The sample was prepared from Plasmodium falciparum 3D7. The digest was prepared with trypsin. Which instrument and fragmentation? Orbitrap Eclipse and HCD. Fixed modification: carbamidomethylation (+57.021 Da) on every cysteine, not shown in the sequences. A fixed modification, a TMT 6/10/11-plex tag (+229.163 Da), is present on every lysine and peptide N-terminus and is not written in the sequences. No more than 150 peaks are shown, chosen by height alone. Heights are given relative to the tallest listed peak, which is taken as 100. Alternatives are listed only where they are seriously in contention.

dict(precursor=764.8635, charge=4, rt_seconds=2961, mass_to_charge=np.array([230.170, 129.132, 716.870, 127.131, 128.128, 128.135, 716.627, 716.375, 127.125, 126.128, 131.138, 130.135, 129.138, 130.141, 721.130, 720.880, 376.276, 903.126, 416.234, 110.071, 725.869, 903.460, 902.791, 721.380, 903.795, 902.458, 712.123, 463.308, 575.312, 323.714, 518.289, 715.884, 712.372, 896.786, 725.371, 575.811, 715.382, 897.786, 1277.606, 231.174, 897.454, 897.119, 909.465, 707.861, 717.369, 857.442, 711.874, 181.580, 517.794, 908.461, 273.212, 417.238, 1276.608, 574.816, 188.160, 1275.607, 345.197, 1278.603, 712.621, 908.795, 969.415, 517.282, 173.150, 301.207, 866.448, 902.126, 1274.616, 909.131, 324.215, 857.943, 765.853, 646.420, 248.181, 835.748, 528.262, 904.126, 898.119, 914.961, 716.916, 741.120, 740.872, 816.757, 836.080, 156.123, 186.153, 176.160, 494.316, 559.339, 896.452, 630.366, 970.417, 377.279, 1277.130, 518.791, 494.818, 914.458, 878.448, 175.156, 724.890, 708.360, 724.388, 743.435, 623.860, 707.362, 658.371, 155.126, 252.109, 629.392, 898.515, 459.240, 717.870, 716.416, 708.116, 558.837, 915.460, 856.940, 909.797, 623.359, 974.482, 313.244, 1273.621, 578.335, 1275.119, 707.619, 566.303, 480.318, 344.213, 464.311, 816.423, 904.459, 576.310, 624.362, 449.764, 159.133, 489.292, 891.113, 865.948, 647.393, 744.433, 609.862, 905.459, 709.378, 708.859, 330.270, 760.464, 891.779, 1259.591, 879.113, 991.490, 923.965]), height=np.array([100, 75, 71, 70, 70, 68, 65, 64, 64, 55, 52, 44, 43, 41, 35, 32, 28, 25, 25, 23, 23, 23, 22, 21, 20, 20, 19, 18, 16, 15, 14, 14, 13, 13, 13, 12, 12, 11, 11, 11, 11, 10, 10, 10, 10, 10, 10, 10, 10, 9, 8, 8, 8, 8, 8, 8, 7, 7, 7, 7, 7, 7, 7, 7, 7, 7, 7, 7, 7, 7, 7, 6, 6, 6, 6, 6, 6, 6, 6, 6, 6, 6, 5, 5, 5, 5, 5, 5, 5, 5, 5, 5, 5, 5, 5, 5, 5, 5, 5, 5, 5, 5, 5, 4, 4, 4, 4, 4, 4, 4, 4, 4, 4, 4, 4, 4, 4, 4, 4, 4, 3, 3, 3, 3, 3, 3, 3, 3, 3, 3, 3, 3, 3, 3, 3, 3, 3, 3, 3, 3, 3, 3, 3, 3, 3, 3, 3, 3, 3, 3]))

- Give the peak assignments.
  [(376.276, "y1 +K"), (646.420, "y3 +NR"), (323.714, "y3++"), (760.464, "y4 +N"), (517.794, "y6++ +HH"), (574.816, "y7++ +N"), (301.207, "b1 +A"), (416.234, "b2 +D"), (517.282, "b3 +T"), (630.366, "b4 +L"), (494.316, "b5++ +K"), (558.837, "b6++ +E"), (623.359, "b7++ +E"), (629.392, "y3-NH3"), (743.435, "y4-NH3"), (566.303, "y7-NH3++"), (716.375, "y10-H3PO4++"), (715.382, "b9-H3PO4++"), (273.212, "a1"), (489.292, "a3"), (110.071, "immonium H"), (230.170, "intact tag"), (126.128, "reporter ion"), (127.125, "reporter ion"), (127.131, "reporter ion"), (128.128, "reporter ion"), (128.135, "reporter ion"), (129.132, "reporter ion"), (129.138, "reporter ion"), (130.135, "reporter ion"), (130.141, "reporter ion"), (131.138, "reporter ion"), (231.174, "intact tag M+1"), (324.215, "y3++ M+1"), (377.279, "y1 M+1"), (417.238, "b2 M+1"), (494.818, "b5++ M+1"), (559.339, "b6++ M+1"), (623.860, "b7++ M+1"), (624.362, "b7++ M+2"), (715.884, "b9-H3PO4++ M+1"), (716.870, "y10-H3PO4++ M+1"), (717.369, "y10-H3PO4++ M+2"), (717.870, "y10-H3PO4++ M+3"), (744.433, "y4-NH3 M+1")]

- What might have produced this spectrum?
  - ADTLKEES[Phospho]DVS[Phospho]DNHHNNRK, 99%